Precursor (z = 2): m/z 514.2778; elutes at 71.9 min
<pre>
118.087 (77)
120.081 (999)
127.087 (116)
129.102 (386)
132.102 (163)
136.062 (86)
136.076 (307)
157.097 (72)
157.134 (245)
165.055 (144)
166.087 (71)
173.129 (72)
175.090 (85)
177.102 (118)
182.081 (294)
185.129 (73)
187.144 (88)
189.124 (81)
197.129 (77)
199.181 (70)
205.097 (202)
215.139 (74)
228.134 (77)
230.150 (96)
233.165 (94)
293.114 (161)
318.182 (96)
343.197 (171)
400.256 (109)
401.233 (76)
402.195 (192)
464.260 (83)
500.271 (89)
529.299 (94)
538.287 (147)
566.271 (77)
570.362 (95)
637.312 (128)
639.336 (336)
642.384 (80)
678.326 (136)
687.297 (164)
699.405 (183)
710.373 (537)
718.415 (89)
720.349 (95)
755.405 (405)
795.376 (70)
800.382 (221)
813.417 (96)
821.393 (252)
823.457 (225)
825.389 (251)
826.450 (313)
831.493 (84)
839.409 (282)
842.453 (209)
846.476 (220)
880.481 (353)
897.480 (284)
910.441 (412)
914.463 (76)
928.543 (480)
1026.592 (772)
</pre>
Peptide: FGLATKVEY (confidence 99%)
Formula: C49H74N10O14
Theoretical neutral mass: 1026.5386 Da
Error: +2.4 ppm
Matched intensity: 35%
Bond coverage: 6 of 8
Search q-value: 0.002
Protein: Serine/threonine-protein kinase PLK1 (PLK1, P53350)
Protein's organism: Homo sapiens
Neutral mass: 1026.541 Da
Order taken from the database: K6-E8
Fragment annotation: 182.081 y1 +Y, 538.287 y4 +KVE, 639.336 y5 +T, 710.373 y6 +A, 823.457 y7 +L, 880.481 y8 +G, 205.097 b2 +FG, 318.182 b3 +L, 846.476 b8, 293.114 y2-H2O, 177.102 a2, 343.197 GLAT internal, 400.256 ATKV internal, 120.081 imm. F, 136.076 imm. Y

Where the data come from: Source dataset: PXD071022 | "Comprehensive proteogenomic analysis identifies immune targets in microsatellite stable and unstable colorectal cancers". In terms of species, the sample is from Homo sapiens. Experimental condition: material: primary tumor tissue (colon); clinical group: colorectal adenocarcinoma; extract: HLA class I peptides (W6/32 immunoprecipitation). Enzyme: none (no digestion step). MS/MS acquired on Orbitrap Ascend.